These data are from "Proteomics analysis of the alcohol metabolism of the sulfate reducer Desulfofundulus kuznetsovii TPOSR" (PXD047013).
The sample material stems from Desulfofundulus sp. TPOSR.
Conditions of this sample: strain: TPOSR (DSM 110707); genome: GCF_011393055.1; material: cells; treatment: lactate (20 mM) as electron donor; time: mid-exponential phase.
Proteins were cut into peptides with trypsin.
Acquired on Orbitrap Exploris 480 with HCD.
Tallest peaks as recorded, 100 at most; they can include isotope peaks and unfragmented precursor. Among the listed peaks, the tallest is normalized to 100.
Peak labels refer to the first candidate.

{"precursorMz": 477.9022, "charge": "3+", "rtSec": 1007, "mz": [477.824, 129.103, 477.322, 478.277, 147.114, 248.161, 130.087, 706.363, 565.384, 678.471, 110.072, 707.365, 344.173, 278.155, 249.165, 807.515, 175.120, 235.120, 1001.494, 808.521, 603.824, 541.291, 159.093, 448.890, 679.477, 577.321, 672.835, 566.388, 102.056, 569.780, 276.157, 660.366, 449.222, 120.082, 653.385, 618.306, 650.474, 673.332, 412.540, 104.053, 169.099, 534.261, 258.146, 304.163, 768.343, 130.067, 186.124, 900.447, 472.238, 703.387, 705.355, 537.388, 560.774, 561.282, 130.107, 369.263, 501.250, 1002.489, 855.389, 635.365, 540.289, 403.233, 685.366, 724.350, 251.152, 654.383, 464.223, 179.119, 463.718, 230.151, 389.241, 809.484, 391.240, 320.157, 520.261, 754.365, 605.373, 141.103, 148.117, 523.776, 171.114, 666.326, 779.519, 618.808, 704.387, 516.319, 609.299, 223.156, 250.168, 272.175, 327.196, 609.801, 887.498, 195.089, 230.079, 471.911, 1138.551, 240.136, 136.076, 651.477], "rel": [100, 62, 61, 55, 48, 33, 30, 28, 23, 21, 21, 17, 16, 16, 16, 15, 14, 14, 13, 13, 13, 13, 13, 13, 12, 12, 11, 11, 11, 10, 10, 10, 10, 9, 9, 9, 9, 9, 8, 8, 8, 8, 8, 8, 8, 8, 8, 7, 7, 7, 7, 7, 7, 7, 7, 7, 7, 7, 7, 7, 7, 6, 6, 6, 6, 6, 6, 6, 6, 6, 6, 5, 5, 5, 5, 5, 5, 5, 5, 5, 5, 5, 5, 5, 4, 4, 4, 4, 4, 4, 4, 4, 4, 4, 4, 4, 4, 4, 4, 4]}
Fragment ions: 102.056: imm E; 104.053: imm M; 110.072: imm H; 129.103: y1-H2O; 130.087: y1-NH3; 130.107: y1-H2O iso1; 147.114: y1; 148.117: y1 iso1; 159.093: imm W; 169.099: a2; 278.155: y2; 391.240: y3; 412.540: y10 3+; 501.250: y8 2+; 560.774: y9-H2O 2+; 569.780: y9 2+; 577.321: y4; 609.299: y10-H2O 2+; 609.801: y10-H2O 2+ iso1; 618.306: y10 2+; 618.808: y10 2+ iso1; 706.363: y5; 707.365: y5 iso1; 900.447: y7; 1001.494: y8; 1002.489: y8 iso1; 1138.551: y9
Peptide matches:
  N(-nh3)VPHTGHEWLMK - 75%
  none of these - 25%
Neutral mass: 1430.685 Da